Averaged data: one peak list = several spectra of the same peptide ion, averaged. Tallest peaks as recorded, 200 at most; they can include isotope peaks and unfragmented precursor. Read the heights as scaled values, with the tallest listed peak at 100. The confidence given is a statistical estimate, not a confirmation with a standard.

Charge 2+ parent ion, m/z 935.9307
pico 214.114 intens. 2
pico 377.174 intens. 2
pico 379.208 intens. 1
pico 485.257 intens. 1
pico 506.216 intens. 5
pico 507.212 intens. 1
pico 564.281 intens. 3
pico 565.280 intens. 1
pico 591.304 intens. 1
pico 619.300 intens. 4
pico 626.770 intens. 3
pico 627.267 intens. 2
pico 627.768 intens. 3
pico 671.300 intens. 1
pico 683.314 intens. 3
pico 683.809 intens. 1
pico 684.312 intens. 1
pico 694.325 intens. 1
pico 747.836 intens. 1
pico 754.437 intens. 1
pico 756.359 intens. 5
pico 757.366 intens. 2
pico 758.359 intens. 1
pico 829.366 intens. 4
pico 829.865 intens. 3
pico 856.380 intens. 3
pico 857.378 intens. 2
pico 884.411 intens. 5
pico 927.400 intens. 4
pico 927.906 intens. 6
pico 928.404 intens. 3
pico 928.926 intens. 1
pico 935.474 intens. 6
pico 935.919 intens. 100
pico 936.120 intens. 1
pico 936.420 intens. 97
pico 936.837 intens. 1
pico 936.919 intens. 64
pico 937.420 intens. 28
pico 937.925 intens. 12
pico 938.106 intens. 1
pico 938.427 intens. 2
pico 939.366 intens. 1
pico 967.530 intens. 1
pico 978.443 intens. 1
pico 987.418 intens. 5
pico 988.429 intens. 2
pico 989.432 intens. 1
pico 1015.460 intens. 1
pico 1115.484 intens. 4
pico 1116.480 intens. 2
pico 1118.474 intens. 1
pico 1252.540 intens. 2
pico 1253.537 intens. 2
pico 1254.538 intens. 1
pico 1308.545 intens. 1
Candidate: NVYEIHQMYEGGFQR - confident
Calculated mass: 1869.8468 Da; Intensity explained: 92%; Order taken from the database: N1-V2, Y9-E10, G11-R15
Matched peaks: b2 (214.11), b3 (377.17), int(IHQ) (379.21), b4 (506.22), b4 13C (507.21), y5 (564.28), y5 13C (565.28), a5 (591.30), b5 (619.30), y10++ (626.77), y10++ 13C (627.27), y10++ 13C2 (627.77), y11++ (683.31), y11++ 13C (683.81), y11++ 13C2 (684.31), y12++ (747.84), b6 (756.36), b6 13C (757.37), b6 13C2 (758.36), y13++ (829.37), y13++ 13C (829.87), y7 (856.38), y7 13C (857.38), b7 (884.41), prec-NH3++ (927.40), prec-NH3++ 13C (927.91), prec-NH3++ 13C2 (928.40), prec++ (935.92), prec++ 13C (936.42), prec++ 13C2 (936.92), prec++ 13C3 (937.42), y8 (987.42), y8 13C (988.43), y8 13C2 (989.43), b8 (1015.46), y9 (1115.48), y9 13C (1116.48), y10 (1252.54), y10 13C (1253.54), y10 13C2 (1254.54)

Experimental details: Sample organism: Zea mays. Precursors were fragmented using CID.